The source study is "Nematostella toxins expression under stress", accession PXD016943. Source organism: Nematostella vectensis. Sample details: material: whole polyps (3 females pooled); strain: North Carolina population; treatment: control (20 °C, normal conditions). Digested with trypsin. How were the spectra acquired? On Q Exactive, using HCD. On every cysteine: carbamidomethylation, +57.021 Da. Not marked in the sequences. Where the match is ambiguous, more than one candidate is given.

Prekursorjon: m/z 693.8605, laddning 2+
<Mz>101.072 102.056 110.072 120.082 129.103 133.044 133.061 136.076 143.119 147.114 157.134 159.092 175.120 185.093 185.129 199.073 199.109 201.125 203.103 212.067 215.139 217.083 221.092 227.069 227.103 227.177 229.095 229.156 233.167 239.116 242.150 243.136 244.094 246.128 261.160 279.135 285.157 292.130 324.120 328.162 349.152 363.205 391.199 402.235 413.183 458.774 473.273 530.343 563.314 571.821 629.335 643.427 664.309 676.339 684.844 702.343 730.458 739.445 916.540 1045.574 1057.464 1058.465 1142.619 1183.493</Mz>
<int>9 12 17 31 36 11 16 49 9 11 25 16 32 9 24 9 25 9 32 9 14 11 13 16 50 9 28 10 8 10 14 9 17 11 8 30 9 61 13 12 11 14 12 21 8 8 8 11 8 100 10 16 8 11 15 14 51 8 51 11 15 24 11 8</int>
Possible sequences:
#1 EDPEWSLNIKR [very high]
Mods: none; Formula: C61H95N17O20; Explained intensity: 31%; Bonds covered: 8 of 10; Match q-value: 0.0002; Order taken from the database: N8-K10
Assigned peaks: 102.056 [a1], 159.092 [immonium W], 175.120 [y1], 217.083 [a2], 227.069 [b2-H2O], 324.120 [b3-H2O], 413.183 [int(PEW)], 458.774 [y7++], 530.343 [y4], 563.314 [y9-NH3++], 571.821 [y9++], 629.335 [y10++], 643.427 [y5], 730.458 [y6], 916.540 [y7], 1045.574 [y8]